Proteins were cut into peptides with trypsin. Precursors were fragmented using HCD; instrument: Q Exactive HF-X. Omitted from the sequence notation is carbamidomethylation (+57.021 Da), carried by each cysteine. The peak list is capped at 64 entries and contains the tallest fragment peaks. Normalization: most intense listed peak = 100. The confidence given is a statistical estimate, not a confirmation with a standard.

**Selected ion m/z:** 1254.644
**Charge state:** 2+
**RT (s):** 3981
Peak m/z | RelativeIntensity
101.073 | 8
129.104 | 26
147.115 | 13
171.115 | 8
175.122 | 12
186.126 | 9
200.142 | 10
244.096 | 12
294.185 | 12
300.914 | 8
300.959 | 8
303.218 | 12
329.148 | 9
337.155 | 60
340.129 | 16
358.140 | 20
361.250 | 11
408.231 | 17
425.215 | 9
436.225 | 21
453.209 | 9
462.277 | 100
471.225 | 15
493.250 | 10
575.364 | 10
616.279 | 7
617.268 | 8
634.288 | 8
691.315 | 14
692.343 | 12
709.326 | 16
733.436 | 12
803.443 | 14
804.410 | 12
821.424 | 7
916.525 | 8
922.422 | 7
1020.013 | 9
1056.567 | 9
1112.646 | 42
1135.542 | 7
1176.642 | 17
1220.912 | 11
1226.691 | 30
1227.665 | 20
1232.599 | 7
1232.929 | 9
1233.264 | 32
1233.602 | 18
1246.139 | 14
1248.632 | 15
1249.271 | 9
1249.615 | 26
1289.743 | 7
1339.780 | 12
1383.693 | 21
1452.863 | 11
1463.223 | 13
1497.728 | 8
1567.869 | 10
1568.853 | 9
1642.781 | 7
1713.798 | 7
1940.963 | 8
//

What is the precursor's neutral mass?
2507.273 Da, which is the difference m/z − 1.00728 multiplied by 2.

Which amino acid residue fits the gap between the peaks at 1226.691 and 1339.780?
The two peaks differ by 113.089; this matches leucine or isoleucine (L/I), residue mass 113.084.

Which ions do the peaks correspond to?
y1 (175.122), b2 (244.096), y2 (303.218), b3-18 (340.129), b3 (358.140), b4-18 (453.209), b4 (471.225), b5-18 (616.279), b5-17 (617.268), b5 (634.288), y6 (803.443), y7 (916.525), y9 (1112.646), y10 (1226.691), prec-17(2+) (1246.139), y11 (1339.780), y12 (1452.863), y13 (1567.869)

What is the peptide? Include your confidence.
ENNLYCFDLLNPVIEEIEKR
Reliability: secure

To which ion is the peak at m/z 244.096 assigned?
m/z 244.096 is due to b2, that is, the first 2 residues (EN), charge 1+.

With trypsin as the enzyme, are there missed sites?
Count: 1. Location: after K19.

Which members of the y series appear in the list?
y1, y2, y6, y7, y9, y10, y11, y12 and y13.